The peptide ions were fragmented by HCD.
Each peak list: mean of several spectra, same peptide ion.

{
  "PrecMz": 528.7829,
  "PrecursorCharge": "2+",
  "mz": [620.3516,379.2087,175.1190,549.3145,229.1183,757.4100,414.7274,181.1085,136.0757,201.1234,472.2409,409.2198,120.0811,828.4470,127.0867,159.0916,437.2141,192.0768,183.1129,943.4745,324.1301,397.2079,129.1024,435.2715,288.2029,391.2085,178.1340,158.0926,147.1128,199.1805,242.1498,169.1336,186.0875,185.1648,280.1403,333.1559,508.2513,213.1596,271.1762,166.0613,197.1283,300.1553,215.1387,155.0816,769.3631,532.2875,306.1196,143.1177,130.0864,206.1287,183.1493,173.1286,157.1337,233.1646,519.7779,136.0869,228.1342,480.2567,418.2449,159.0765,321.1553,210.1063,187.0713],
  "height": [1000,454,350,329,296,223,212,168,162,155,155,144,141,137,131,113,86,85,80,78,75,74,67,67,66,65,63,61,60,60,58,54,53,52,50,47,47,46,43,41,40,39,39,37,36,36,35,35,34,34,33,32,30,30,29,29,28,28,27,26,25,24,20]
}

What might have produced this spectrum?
{"LDAHANFLR": "firm, 99%"}

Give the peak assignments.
[(175.1190, "y1"), (288.2029, "y2"), (435.2715, "y3"), (549.3145, "y4"), (620.3516, "y5"), (757.4100, "y6"), (379.2087, "y6^2"), (828.4470, "y7"), (414.7274, "y7^2"), (943.4745, "y8"), (472.2409, "y8^2"), (229.1183, "b2"), (300.1553, "b3"), (437.2141, "b4"), (508.2513, "b5"), (769.3631, "b7"), (158.0926, "y1-NH3"), (271.1762, "y2-NH3"), (418.2449, "y3-NH3"), (532.2875, "y4-NH3"), (210.1063, "b4-H2O^2"), (201.1234, "a2"), (409.2198, "a4"), (480.2567, "a5"), (519.7779, "precursor-H2O^2"), (159.0765, "int DA-CO"), (186.0875, "int AN"), (187.0713, "int DA"), (280.1403, "int AHA"), (324.1301, "int DAH"), (333.1559, "int ANF"), (120.0811, "imm(F)")]